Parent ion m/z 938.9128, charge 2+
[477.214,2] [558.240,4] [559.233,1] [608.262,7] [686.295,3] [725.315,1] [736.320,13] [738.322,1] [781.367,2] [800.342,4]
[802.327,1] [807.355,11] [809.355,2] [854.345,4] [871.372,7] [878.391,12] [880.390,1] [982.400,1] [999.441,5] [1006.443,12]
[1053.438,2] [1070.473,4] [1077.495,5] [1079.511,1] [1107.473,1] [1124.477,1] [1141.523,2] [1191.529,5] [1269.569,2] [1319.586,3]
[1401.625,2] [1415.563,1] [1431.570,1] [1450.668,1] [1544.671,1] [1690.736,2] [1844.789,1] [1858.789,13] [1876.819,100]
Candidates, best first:
  ADELEQNAQAAQMGNMR (prob. 0.99)
Modified residues: none | Calculated monoisotopic mass: 1875.8203 Da | Precursor error: -5.0 ppm | Protein match: Het-C-domain-containing protein (PDIGIT_LOCUS12639, A0A9W4UNZ0) | Taxon: Periconia digitata | Order not fixed by the main ion series: A1-D2, L4-E5, M13-R17
Fragment matches: y5 608.262; y6 736.320; y7 807.355; y8 878.391; y9 1006.443; y10 1077.495; y11 1191.529; y12 1319.586; y14^2 781.367; y15 1690.736; b5 558.240; b6 686.295; b7 800.342; b8 871.372; b9 999.441; b10 1070.473; b11 1141.523; b12 1269.569; y14-17 1544.671; b8-17 854.345; b9-17 982.400; b10-17 1053.438; b11-17 1124.477; p 1876.819

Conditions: Organism of origin: Periconia digitata. Digestion was done with trypsin. The mass spectrometer used for acquisition was timsTOF Pro.